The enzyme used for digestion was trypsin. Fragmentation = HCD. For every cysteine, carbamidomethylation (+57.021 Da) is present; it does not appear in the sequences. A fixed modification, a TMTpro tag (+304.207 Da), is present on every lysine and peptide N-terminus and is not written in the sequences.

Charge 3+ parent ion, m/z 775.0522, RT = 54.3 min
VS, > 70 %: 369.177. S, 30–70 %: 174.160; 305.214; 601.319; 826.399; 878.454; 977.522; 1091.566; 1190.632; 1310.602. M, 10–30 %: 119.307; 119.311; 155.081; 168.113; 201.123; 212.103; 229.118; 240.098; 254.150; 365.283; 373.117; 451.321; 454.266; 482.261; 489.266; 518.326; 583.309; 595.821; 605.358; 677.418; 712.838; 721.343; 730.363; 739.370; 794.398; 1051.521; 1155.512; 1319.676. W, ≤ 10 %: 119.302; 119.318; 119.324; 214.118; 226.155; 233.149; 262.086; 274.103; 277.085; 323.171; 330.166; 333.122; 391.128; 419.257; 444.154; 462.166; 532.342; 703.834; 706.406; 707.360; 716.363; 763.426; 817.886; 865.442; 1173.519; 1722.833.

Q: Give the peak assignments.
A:
* 233.15 = y2
* 601.32 = y6
* 419.26 = b1
* 518.33 = b2
* 605.36 = b3
* 706.41 = b4
* 763.43 = b5
* 878.45 = b6
* 977.52 = b7
* 1091.57 = b8
* 1190.63 = b9
* 1319.68 = b10
* 1722.83 = b14
* 330.17 = y3-H2O
* 583.31 = y6-H2O
* 254.15 = int(PGV)
* 274.10 = int(TGD)
* 333.12 = int(M[+15.9949]NA)
* 369.18 = int(PGVD)
* 373.12 = int(EM[+15.9949]N-H2O)
* 391.13 = int(EM[+15.9949]N)
* 462.17 = int(EM[+15.9949]NA)
* 482.26 = int(PGVDL)
* 305.21 = intact tag

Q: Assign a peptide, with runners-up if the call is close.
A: NVSTGDVNVEM[+15.9949]NAAPGVDLT 0.99

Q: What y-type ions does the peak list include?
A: y2 and y6.

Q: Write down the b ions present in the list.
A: b1, b2, b3, b4, b5, b6, b7, b8, b9, b10 and b14.

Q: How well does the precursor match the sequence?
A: We calculate m/z 775.0517, so the error is +0.6 ppm.